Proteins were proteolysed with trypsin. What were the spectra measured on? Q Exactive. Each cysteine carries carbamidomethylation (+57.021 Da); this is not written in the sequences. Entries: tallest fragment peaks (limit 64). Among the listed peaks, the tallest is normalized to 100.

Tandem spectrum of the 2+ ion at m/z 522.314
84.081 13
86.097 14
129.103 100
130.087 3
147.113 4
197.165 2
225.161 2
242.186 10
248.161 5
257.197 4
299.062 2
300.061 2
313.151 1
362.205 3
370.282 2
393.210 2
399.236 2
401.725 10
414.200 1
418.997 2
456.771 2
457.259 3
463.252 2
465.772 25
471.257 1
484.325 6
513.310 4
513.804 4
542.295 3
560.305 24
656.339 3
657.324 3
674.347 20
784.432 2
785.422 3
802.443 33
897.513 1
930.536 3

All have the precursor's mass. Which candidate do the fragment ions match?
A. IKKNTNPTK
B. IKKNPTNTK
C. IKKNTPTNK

Chosen: B (IKKNPTNTK). Match counts for b and y ions: 12 for A, 14 for B and 12 for C.

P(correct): 99%
Explained peaks:
147.113  y1 +K
248.161  y2 +T
362.205  y3 +N
463.252  y4 +T
560.305  y5 +P
674.347  y6 +N
802.443  y7 +K
401.725  y7++
930.536  y8 +K
465.772  y8++
242.186  b2 +IK
370.282  b3 +K
484.325  b4 +N
897.513  b8
129.103  y1-H2O
130.087  y1-NH3
542.295  y5-H2O
656.339  y6-H2O
657.324  y6-NH3
784.432  y7-H2O
785.422  y7-NH3
393.210  y7-NH3++
456.771  y8-H2O++
457.259  y8-NH3++
225.161  b2-NH3
513.310  parent-H2O++
513.804  parent-NH3++
257.197  int. KK
313.151  int. NPT
414.200  int. PTNT
84.081  immonium K-NH3
86.097  immonium L/I